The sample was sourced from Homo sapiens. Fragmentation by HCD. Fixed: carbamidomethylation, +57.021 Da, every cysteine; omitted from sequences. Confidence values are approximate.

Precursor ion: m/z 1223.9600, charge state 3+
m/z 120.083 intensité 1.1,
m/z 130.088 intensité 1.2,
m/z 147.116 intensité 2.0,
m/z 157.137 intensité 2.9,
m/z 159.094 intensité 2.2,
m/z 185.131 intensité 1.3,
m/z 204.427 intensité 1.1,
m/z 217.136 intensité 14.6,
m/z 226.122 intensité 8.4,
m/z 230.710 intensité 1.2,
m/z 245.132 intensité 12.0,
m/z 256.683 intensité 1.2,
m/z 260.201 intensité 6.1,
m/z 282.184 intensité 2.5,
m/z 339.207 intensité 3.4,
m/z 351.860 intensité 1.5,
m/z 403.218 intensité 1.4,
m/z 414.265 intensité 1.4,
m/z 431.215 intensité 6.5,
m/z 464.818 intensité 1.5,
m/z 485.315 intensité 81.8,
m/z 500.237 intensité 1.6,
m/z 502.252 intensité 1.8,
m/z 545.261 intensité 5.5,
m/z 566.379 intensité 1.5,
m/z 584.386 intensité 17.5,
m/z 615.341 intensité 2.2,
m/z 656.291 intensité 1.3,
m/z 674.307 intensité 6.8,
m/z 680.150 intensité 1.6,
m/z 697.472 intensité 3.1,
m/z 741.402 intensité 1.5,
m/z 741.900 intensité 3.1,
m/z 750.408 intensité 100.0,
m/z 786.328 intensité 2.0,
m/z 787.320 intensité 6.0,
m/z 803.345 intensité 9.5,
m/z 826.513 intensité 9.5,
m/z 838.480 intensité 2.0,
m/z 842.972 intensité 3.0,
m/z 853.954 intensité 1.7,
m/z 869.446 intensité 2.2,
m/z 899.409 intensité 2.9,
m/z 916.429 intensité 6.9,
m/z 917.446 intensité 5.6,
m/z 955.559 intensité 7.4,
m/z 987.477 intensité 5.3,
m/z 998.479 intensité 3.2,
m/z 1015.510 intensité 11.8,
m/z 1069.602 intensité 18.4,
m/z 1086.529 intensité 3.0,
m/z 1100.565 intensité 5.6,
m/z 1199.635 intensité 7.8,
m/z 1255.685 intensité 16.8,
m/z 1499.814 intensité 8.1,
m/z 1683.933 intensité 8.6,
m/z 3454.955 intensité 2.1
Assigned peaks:
147.116  y1
260.201  y2
485.315  y4
584.386  y5
697.472  y6
826.513  y7
955.559  y8
1069.602  y9
1255.685  y10
1499.814  y12
750.408  y12^2
1683.933  y14
130.088  y1-NH3
741.402  y12-H2O^2
741.900  y12-NH3^2
157.137  int. IA-CO
185.131  int. IA
217.136  int. PF-CO
226.122  int. PQ
245.132  int. PF
282.184  int. ALP
339.207  int. QLP
431.215  int. PFW
545.261  int. PFWN
674.307  int. PFWNE
803.345  int. PFWNEE
120.083  imm. F
159.094  imm. W
Peptide matches: {"[+42.0106]-TEDQLPSCESLKDTIARALPFWNEEIVPQIK": "strong"}
Formula: C163H257N41O53S
Monoisotopic mass: 3668.8396 Da
Precursor mass error: +5.1 ppm
Share of listed intensity explained: 80%
Backbone bonds with an ion: 11 of 30
Protein match: Phosphoglycerate mutase 1 (PGAM1, P18669)
Organism: Homo sapiens
Precursor neutral mass: 3668.858 Da